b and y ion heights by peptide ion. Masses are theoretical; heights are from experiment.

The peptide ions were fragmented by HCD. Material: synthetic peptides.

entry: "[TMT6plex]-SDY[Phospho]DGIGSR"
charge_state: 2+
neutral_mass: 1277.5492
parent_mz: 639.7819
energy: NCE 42
peak_mz: [175.1190, 262.1510, 317.2022, 319.1725, 432.2292, 489.2780, 604.3049, 675.2589, 790.2858, 847.3073, 960.3913, 962.3615, 1017.4128, 1104.4448]
i: [48.0, 13.0, 12.0, 26.0, 38.0, 100.0, 4.0, 7.0, 26.0, 28.0, 3.0, 2.0, 3.0, 6.0]
assignment: ["y1", "y2", "b1", "y3", "b2", "y5", "y6", "b3", "b4", "b5", "b6", "y8", "b7", "b8"]

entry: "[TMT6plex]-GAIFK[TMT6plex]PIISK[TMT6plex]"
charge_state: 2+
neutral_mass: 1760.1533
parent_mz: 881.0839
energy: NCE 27
peak_mz: [358.2288, 376.2757, 463.3078, 471.3128, 488.3232, 576.3918, 593.3916, 618.3813, 645.9311, 649.9337, 693.4497, 702.4731, 737.9917, 786.5287, 975.6392, 1143.7865, 1185.7760, 1290.8550, 1298.8601, 1403.9391]
i: [15.0, 28.0, 35.0, 34.0, 6.0, 16.0, 5.0, 19.0, 17.0, 19.0, 9.0, 21.0, 11.0, 100.0, 86.0, 17.0, 12.0, 16.0, 15.0, 9.0]
assignment: ["b2", "y1", "y2", "b3", "b5^2+", "y3", "b7^2+", "b4", "y7^2+", "b8^2+", "b9^2+", "y8^2+", "y9^2+", "y5", "b5", "y6", "b7", "y7", "b8", "y8"]

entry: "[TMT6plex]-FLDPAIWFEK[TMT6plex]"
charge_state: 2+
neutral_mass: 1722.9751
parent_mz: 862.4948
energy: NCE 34
peak_mz: [376.2757, 377.2386, 490.3227, 505.3183, 605.3496, 652.3867, 702.4024, 773.4395, 838.4661, 886.5236, 951.5501, 1022.5872, 1072.6029, 1119.6400, 1219.6713, 1234.6670, 1347.7510, 1348.7139]
i: [15.0, 23.0, 11.0, 10.0, 100.0, 15.0, 1.0, 11.0, 25.0, 13.0, 6.0, 2.0, 6.0, 66.0, 4.0, 9.0, 6.0, 4.0]
assignment: ["y1", "b1", "b2", "y2", "b3", "y3", "b4", "b5", "y4", "b6", "y5", "y6", "b7", "y7", "b8", "y8", "y9", "b9"]

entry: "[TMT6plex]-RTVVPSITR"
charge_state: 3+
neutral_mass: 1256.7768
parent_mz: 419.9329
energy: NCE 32
peak_mz: [175.1190, 193.6393, 244.1631, 276.1666, 287.1714, 293.6974, 343.2315, 386.2713, 389.2507, 391.7579, 435.2740, 476.2827, 491.8160, 542.3398, 573.3355, 586.3874, 672.4039, 685.4558, 771.4723, 869.5406, 872.5200, 982.6247]
i: [31.0, 8.0, 13.0, 4.0, 31.0, 16.0, 18.0, 1.0, 7.0, 5.0, 33.0, 27.0, 16.0, 11.0, 100.0, 8.0, 7.0, 9.0, 7.0, 9.0, 4.0, 1.0]
assignment: ["y1", "b1^2+", "b2^2+", "y2", "y5^2+", "b3^2+", "b4^2+", "b1", "y3", "b5^2+", "b6^2+", "y4", "b7^2+", "b8^2+", "y5", "b3", "y6", "b4", "y7", "b6", "y8", "b7"]

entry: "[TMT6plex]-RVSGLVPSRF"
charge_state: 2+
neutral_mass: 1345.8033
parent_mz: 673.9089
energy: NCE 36
peak_mz: [166.0863, 322.1874, 371.7423, 386.2713, 421.2765, 469.8029, 506.2722, 513.3189, 591.3694, 605.3406, 629.3932, 742.4773, 775.4461, 841.5457, 862.4781, 961.5466, 1025.6305]
i: [9.7, 6.5, 16.1, 41.9, 29.0, 16.1, 35.5, 9.7, 87.1, 6.5, 12.9, 64.5, 16.1, 100.0, 41.9, 83.9, 32.3]
assignment: ["y1", "y2", "b5^2+", "b1", "b6^2+", "b7^2+", "y4", "b8^2+", "b9^2+", "y5", "b4", "b5", "y7", "b6", "y8", "y9", "b8"]

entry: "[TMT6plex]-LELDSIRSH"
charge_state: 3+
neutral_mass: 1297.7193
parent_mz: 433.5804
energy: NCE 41
peak_mz: [156.0768, 243.1088, 256.6506, 300.1666, 343.2543, 399.2099, 472.2969, 512.2939, 528.8162, 585.3809, 599.3260, 700.4079, 714.3529, 787.4399, 827.4370, 900.5240, 956.4796]
i: [30.0, 14.0, 2.0, 4.0, 68.0, 15.0, 100.0, 10.0, 2.0, 11.0, 24.0, 22.0, 16.0, 4.0, 2.0, 1.0, 2.0]
assignment: ["y1", "y2", "y4^2+", "y5^2+", "b1", "y3", "b2", "y4", "b7^2+", "b3", "y5", "b4", "y6", "b5", "y7", "b6", "y8"]

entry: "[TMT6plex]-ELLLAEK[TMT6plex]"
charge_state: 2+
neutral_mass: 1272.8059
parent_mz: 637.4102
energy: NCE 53
peak_mz: [359.2128, 376.2757, 472.2969, 505.3183, 576.3555, 585.3809, 689.4395, 698.4650]
i: [100.0, 14.0, 45.0, 4.0, 5.0, 19.0, 2.0, 4.0]
assignment: ["b1", "y1", "b2", "y2", "y3", "b3", "y4", "b4"]

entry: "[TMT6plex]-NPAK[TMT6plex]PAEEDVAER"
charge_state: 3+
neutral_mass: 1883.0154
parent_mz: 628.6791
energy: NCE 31
peak_mz: [175.1190, 304.1616, 344.2131, 375.1987, 435.2841, 474.2671, 512.3030, 519.3290, 583.8503, 589.2940, 648.3716, 686.8671, 705.8851, 718.3366, 722.3857, 755.4193, 770.9120, 790.9379, 855.4592, 869.5609, 918.4163, 1015.4691]
i: [33.0, 1.0, 34.0, 2.0, 57.0, 47.0, 2.0, 6.0, 11.0, 6.0, 9.0, 4.0, 100.0, 6.0, 2.0, 18.0, 71.0, 19.0, 42.0, 2.0, 2.0, 35.0]
assignment: ["y1", "y2", "b1", "y3", "b4^2+", "y4", "b3", "b6^2+", "b7^2+", "y5", "b8^2+", "y10^2+", "b9^2+", "y6", "y11^2+", "b10^2+", "y12^2+", "b11^2+", "b12^2+", "b4", "y8", "y9"]

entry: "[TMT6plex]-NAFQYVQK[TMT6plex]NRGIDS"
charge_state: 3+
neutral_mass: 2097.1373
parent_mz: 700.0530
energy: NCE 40
peak_mz: [106.0499, 221.0768, 344.2131, 415.2502, 509.7958, 562.3187, 573.8251, 661.3264, 690.3773, 704.8909, 719.4164, 768.9202, 776.4378, 842.4544, 853.4406, 877.9730, 952.5090, 1018.5843, 1080.5675, 1146.6428, 1245.7113, 1408.7745]
i: [4.0, 11.0, 53.0, 82.0, 5.0, 77.0, 5.0, 14.0, 100.0, 9.0, 13.0, 12.0, 11.0, 10.0, 50.0, 10.0, 17.0, 6.0, 10.0, 8.0, 12.0, 6.0]
assignment: ["y1", "y2", "b1", "b2", "y7^2+", "b3", "y8^2+", "y6", "b4", "y10^2+", "b8^2+", "y11^2+", "b9^2+", "y12^2+", "b5", "y13^2+", "b6", "y7", "b7", "y8", "y9", "y10"]

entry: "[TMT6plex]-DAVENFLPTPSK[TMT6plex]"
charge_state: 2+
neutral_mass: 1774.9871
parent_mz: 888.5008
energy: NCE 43
peak_mz: [345.1971, 376.2757, 416.2343, 463.3078, 515.3027, 560.3605, 644.3453, 661.4082, 758.3882, 871.5450, 905.4566, 1018.5406]
i: [73.0, 33.0, 75.0, 11.0, 45.0, 100.0, 47.0, 12.0, 62.0, 6.0, 29.0, 8.0]
assignment: ["b1", "y1", "b2", "y2", "b3", "y3", "b4", "y4", "b5", "y6", "b6", "b7"]

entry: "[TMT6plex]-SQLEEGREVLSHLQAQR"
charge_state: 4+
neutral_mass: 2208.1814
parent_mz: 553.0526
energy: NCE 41
peak_mz: [175.1190, 303.1775, 317.2022, 374.2146, 376.7117, 420.2278, 445.2608, 465.2601, 476.7698, 502.2732, 515.2800, 532.2844, 558.3448, 569.9791, 579.8013, 612.6653, 615.3573, 629.3354, 636.3443, 685.8775, 687.3875, 697.3866, 729.3935, 752.4162, 761.9079, 797.9230, 816.4301, 826.4291, 839.4482, 854.4650, 873.4515, 882.9712, 952.5323, 1051.6007, 1257.6637, 1457.7798]
i: [43.0, 8.0, 10.0, 41.0, 11.0, 3.0, 30.0, 1.0, 3.0, 99.0, 16.0, 5.0, 17.0, 1.0, 36.0, 1.0, 100.0, 47.0, 1.0, 46.0, 21.0, 4.0, 89.0, 11.0, 3.0, 14.0, 13.0, 5.0, 11.0, 2.0, 3.0, 5.0, 4.0, 1.0, 3.0, 2.0]
assignment: ["y1", "y2", "b1", "y3", "y6^2+", "y7^2+", "b2", "y12^3+", "y8^2+", "y4", "b7^2+", "b12^3+", "b3", "b13^3+", "b8^2+", "b14^3+", "y5", "b9^2+", "b15^3+", "b10^2+", "b4", "y12^2+", "b11^2+", "y6", "y13^2+", "b12^2+", "b5", "y14^2+", "y7", "b13^2+", "b6", "y15^2+", "y8", "y9", "b9", "b11"]

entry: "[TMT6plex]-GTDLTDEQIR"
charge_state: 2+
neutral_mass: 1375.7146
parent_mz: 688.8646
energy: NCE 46
peak_mz: [175.1190, 287.1917, 288.2030, 388.2393, 416.2616, 503.2663, 545.3042, 616.3503, 660.3311, 717.3980, 761.3788, 832.4250, 874.4629, 961.4676, 989.4898, 1089.5261, 1090.5375]
i: [62.0, 10.0, 14.0, 7.0, 16.0, 100.0, 45.0, 23.0, 4.0, 9.0, 2.0, 47.0, 18.0, 9.0, 2.0, 2.0, 1.0]
assignment: ["y1", "b1", "y2", "b2", "y3", "b3", "y4", "b4", "y5", "b5", "y6", "b6", "y7", "b7", "y8", "b8", "y9"]

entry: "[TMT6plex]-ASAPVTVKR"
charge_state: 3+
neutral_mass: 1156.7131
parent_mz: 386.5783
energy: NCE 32
peak_mz: [175.1190, 252.1686, 301.2073, 303.2139, 350.2292, 388.2393, 402.2823, 459.2765, 503.3300, 556.3292, 602.3984, 655.3976, 699.4512, 756.4453, 770.4883]
i: [52.0, 2.0, 4.0, 9.0, 3.0, 22.0, 12.0, 100.0, 52.0, 4.0, 17.0, 7.0, 5.0, 2.0, 3.0]
assignment: ["y1", "y4^2+", "b1", "y2", "y6^2+", "b2", "y3", "b3", "y4", "b4", "y5", "b5", "y6", "b6", "y7"]